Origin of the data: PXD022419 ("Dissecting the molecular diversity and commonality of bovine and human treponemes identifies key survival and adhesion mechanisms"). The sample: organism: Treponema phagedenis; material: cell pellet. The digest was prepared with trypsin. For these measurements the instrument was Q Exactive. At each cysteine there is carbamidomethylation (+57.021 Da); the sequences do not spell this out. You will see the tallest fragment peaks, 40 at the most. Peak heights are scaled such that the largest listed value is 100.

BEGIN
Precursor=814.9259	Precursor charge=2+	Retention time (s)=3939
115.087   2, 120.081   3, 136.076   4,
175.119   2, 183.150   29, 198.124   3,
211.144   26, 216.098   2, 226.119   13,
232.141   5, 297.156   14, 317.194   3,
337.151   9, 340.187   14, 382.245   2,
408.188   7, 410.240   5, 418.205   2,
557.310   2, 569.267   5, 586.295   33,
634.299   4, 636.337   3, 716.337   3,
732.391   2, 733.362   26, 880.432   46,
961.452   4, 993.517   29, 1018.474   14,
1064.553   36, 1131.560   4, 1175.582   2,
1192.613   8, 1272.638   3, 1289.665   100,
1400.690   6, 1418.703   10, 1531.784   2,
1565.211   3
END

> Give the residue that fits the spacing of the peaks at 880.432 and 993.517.
It works out to 113.085, which fits leucine or isoleucine (L/I) (residue mass 113.084).

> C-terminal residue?
R, arginine.

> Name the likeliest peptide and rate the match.
PLEPQALFFPAGEGR
Probability: 0.99

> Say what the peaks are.
imm. F 120.081
y1 175.119
a2 183.150
internal PQ-CO 198.124
b2 211.144
internal PQ 226.119
y2 232.141
internal PQA 297.156
b3 340.187
internal PQAL 410.240
y4 418.205
internal PQALF 557.310
y6-NH3 569.267
y6 586.295
b6 636.337
y7-NH3 716.337
b7-NH3 732.391
y7 733.362
y8 880.432
y9 993.517
y10 1064.553
y11-NH3 1175.582
y11 1192.613
y12-NH3 1272.638
y12 1289.665
y13-H2O 1400.690
y13 1418.703
y14 1531.784

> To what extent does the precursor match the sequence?
The error is +0.9 ppm, given a calculated m/z of 814.9252.

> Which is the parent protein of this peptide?
endopeptidase La (FUT82_01000, A0AAE6M5Z7, Treponema phagedenis), residues 107 to 121 (not unique: other genes encoding it, 1).

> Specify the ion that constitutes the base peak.
m/z: 1289.665 | Ion: y12 | Description: the last 12 residues (PQALFFPAGEGR), charge 1+

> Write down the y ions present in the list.
y1, y2, y4, y6, y7, y8, y9, y10, y11, y12, y13 and y14.